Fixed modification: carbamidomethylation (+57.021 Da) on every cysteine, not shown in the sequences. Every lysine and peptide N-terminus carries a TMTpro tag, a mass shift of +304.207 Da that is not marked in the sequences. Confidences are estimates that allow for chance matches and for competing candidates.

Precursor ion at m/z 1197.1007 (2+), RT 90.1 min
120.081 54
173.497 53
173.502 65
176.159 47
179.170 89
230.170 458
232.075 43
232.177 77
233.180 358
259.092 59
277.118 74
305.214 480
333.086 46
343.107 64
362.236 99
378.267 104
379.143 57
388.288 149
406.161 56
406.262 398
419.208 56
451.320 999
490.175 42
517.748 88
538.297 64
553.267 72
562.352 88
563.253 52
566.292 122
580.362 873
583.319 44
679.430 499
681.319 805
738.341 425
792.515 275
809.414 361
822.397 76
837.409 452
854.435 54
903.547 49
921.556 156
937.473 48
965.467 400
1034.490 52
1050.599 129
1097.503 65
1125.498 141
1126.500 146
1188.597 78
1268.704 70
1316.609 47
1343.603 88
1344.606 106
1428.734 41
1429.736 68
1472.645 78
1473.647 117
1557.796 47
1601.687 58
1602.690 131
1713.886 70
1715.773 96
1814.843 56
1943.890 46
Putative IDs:
- TCDGVQCAFEELVEK 0.99
Molecular formula: C90[13C]14H167N21[15N]4O34S2; Error: -1.3 ppm; Bond coverage: 13 of 14; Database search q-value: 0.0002; Observed mass: 2392.187 Da
Fragment annotation: 451.320 -> y1; 580.362 -> y2; 679.430 -> y3; 792.515 -> y4; 921.556 -> y5; 1050.599 -> y6; 1268.704 -> y8; 1428.734 -> y9; 406.262 -> b1; 566.292 -> b2; 681.319 -> b3; 738.341 -> b4; 837.409 -> b5; 965.467 -> b6; 1125.498 -> b7; 1343.603 -> b9; 1472.645 -> b10; 1601.687 -> b11; 562.352 -> y2-H2O; 903.547 -> y5-H2O; 378.267 -> a1; 538.297 -> a2; 809.414 -> a5; 937.473 -> a6; 1097.503 -> a7; 1188.597 -> prec-NH3(2+); 232.075 -> internal CA; 259.092 -> internal EE; 277.118 -> internal FE; 333.086 -> internal CDG; 379.143 -> internal CAF; 406.161 -> internal FEE; 120.081 -> F immonium; 305.214 -> intact tag; 1126.500 -> b7 isotope; 1344.606 -> b9 isotope; 1429.736 -> y9 isotope; 1473.647 -> b10 isotope

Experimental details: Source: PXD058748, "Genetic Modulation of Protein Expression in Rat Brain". This one is from Rattus norvegicus. Experimental condition: material: whole brain. The sample was digested using trypsin. MS/MS on Orbitrap Fusion, fragmentation by HCD.